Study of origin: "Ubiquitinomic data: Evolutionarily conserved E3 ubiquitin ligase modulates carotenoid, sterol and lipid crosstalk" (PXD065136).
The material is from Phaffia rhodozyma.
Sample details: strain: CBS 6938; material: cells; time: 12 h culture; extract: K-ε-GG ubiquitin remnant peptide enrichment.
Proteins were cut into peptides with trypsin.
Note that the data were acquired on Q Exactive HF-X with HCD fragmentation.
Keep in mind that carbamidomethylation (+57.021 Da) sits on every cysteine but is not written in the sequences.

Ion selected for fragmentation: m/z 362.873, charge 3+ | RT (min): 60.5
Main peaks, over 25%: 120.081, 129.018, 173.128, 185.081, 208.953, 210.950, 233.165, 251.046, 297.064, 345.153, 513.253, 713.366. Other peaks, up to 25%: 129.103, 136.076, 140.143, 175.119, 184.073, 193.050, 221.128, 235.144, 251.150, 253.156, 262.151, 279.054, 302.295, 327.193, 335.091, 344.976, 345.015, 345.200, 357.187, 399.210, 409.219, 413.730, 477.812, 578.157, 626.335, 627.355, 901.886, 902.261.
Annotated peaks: 175.119 (y1 +R), 399.210 (y3 +SH), 513.253 (y4 +N), 626.335 (y5 +L), 713.366 (y6 +S), 357.187 (y6++), 413.730 (y7++ +L), 233.165 (a2), 120.081 (immonium F)
Candidate peptides:
1. FLLSLNSHR | 0.99
Modified residues: none
Theoretical neutral mass: 1085.5982 Da
Intensity explained: 32%
Bond coverage: 6 of 8
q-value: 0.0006
Source protein: Uncharacterized protein (A0A0F7SM83)
Position in protein: 38-46
Residues whose order the peaks leave open: F1-L2, S7-H8